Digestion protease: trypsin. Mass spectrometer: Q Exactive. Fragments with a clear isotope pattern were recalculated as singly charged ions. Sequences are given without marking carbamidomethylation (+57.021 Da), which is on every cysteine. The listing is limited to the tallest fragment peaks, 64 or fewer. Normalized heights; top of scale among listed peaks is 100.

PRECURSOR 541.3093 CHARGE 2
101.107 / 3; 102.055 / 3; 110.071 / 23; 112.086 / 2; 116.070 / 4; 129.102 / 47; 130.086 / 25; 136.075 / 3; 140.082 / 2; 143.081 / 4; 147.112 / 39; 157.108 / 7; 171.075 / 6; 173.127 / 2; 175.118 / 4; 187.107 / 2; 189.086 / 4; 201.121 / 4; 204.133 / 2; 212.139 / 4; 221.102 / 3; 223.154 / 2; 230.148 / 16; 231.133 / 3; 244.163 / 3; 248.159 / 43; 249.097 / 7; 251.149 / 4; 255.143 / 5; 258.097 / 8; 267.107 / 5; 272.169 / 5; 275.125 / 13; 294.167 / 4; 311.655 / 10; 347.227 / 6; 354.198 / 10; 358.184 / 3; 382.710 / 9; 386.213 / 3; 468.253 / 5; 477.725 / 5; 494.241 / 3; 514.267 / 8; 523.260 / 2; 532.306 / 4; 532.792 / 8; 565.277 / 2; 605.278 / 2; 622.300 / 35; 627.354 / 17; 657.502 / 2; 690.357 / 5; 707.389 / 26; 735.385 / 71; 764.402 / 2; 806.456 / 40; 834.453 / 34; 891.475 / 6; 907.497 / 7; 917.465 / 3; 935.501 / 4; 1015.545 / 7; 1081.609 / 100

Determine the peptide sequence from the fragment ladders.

The precursor at m/z 541.3093, charge 2+, has a neutral mass of 1080.604 Da.

y ladder (C-terminus first), start = water + proton (19.018):
y1 147.112: +128.094 = K
y2 248.159: +101.047 = T
y3 347.227: +99.068 = V
Step from the final y ion to the whole peptide (MH+): 734.38 = an unresolved gap

b series (read from the N-terminus; start 1.007, a proton):
b2 294.167: +293.160 = possibly H + R
b4 494.241: +200.074 = possibly A + E
b5 565.277: +71.036 = A
b6 622.300: +57.023 = G
b7 735.385: +113.085 = L/I
b8 834.453: +99.068 = V
b9 935.501: +101.048 = T
From the last b ion to the whole peptide (MH+ - H2O): 128.10 = K

Putting the steps together: (293.160 Da)(200.074 Da)AGLVTK. This is not a full sequence. Mass does not tell L from I, so L stands for either.

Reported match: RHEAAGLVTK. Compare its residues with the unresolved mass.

Gap 293.160 -> RH (293.160)
Gap 200.074 -> EA (200.080)
Total: 1080.604 Da calculated, 1080.604 Da from the precursor.

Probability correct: 99%
Peak assignments: 1081.609 -> prec, 735.385 -> b7, 129.102 -> y1-H2O, 248.159 -> y2, 806.456 -> a8, 147.112 -> y1, 622.300 -> b6, 834.453 -> b8, 707.389 -> a7, 130.086 -> y1-NH3, 110.071 -> immonium H, 230.148 -> y2-H2O, 311.655 -> b6++, 532.792 -> prec-NH3++, 907.497 -> y9-H2O, 249.097 -> int(HE-H2O), 347.227 -> y3, 267.107 -> int(HE), 468.253 -> b9++, 201.121 -> int(VT), 935.501 -> b9, 294.167 -> b2, 143.081 -> int(AA), 532.306 -> prec-H2O++, 102.055 -> immonium E, 101.107 -> immonium K, 494.241 -> b4, 386.213 -> y8-NH3++, 231.133 -> y2-NH3, 112.086 -> immonium R-NH3, 565.277 -> b5, 173.127 -> int(VT-CO), 605.278 -> b6-NH3